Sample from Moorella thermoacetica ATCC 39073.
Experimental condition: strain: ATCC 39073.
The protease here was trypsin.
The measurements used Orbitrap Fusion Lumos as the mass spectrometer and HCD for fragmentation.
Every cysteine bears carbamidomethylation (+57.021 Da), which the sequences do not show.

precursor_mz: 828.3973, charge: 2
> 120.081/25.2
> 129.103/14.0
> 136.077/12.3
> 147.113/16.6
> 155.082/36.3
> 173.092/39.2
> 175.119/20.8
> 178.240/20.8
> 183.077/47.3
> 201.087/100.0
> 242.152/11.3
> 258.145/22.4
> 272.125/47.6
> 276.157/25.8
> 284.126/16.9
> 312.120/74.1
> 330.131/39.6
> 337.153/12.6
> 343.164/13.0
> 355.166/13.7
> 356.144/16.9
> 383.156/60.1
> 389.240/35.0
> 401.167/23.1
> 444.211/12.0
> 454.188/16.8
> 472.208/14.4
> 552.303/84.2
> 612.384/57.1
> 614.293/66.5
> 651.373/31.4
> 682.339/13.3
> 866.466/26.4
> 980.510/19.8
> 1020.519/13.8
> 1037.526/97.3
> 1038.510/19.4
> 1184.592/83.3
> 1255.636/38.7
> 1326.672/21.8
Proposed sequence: EAEAAFGNSQVYLEK
Confidence: confident
PTMs: none; Share of listed intensity explained: 77%; Stretches of unproven order: E1-A2, S9-Q10
Labelled peaks: {"imm(F)": 120.081, "y1-H2O": 129.103, "imm(Y)": 136.077, "y1": 147.113, "a2": 173.092, "b2-H2O": 183.077, "b2": 201.087, "y2-H2O": 258.145, "internal AEA": 272.125, "y2": 276.157, "b3-H2O": 312.120, "b3": 330.131, "internal AEAA": 343.164, "b4-H2O": 383.156, "y3": 389.240, "b4": 401.167, "a5": 444.211, "b5-H2O": 454.188, "b5": 472.208, "y4": 552.303, "y5": 651.373, "y7": 866.466, "y8": 980.510, "y9": 1037.526, "y10": 1184.592, "y11": 1255.636, "y12": 1326.672}